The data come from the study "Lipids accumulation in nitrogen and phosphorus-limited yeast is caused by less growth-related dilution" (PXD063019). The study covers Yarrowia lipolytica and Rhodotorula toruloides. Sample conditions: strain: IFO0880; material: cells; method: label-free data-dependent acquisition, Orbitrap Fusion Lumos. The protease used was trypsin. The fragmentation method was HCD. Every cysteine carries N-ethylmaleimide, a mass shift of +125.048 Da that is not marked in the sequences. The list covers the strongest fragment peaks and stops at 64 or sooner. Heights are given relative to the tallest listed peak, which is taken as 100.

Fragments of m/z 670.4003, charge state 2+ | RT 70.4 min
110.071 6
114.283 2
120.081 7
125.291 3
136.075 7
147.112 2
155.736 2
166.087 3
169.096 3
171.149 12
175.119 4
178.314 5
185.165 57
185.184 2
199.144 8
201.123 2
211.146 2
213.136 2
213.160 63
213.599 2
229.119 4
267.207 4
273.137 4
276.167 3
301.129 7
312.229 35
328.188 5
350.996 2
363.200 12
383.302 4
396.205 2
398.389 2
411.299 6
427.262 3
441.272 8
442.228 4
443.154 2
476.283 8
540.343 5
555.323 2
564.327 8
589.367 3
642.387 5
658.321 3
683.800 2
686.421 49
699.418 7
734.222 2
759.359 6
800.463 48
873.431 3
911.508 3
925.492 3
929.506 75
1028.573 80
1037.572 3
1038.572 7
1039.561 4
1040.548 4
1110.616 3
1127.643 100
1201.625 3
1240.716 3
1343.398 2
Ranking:
1. VIVVENPLLSTR (99%)
PTMs: none; Molecular formula: C60H106N16O18; Monoisotopic mass: 1338.7871 Da; Precursor mass error: -0.8 ppm; Stretches of unproven order: none
Peak annotations: [(171.149, "int. VV-CO"), (175.119, "y_1"), (185.165, "a_2"), (199.144, "int. VV"), (201.123, "int. LS"), (211.146, "int. PL"), (213.160, "b_2"), (229.119, "int. VE"), (276.167, "y_2"), (312.229, "b_3"), (328.188, "int. VVE"), (363.200, "y_3"), (383.302, "a_4"), (411.299, "b_4"), (441.272, "int. IVVE"), (442.228, "int. VVEN"), (476.283, "y_4"), (540.343, "b_5"), (555.323, "y_10-H2O(2+)"), (564.327, "y_10(2+)"), (589.367, "y_5"), (686.421, "y_6"), (800.463, "y_7"), (929.506, "y_8"), (1028.573, "y_9"), (1110.616, "y_10-NH3"), (1127.643, "y_10"), (1240.716, "y_11")]